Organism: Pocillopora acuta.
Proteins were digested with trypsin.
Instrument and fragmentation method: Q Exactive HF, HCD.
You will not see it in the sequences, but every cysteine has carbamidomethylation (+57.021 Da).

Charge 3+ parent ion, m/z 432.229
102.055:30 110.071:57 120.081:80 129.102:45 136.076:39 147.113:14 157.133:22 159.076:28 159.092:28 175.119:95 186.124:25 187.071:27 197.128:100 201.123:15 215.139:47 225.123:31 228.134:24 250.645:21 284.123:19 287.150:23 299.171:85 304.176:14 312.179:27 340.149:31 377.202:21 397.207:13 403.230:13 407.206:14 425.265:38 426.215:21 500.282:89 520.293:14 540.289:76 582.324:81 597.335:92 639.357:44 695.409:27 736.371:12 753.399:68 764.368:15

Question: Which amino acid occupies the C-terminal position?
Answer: Arginine, i.e. R.

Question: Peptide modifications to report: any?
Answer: None to report.

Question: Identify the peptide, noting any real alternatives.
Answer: ELDALNVDLHR
Match confidence: 0.99

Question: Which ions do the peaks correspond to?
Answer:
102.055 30 a1+
110.071 57 imm H
120.081 80 ?
129.102 45 ?
136.076 39 ?
147.113 14 ?
157.133 22 ?
159.076 28 ?
159.092 28 ?
175.119 95 y1+
186.124 25 ?
187.071 27 ?
197.128 100 ?
201.123 15 ?
215.139 47 a2+
225.123 31 b2-H2O+
228.134 24 ?
250.645 21 ?
284.123 19 ?
287.150 23 ?
299.171 85 int(ALN)
304.176 14 ?
312.179 27 y2+
340.149 31 b3-H2O+
377.202 21 y6++
397.207 13 ?
403.230 13 ?
407.206 14 ?
425.265 38 y3+
426.215 21 ?
500.282 89 ?
520.293 14 ?
540.289 76 y4+
582.324 81 ?
597.335 92 ?
639.357 44 y5+
695.409 27 ?
736.371 12 y6-NH3+
753.399 68 y6+
764.368 15 ?

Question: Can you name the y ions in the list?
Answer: y1, y2, y3, y4, y5 and y6.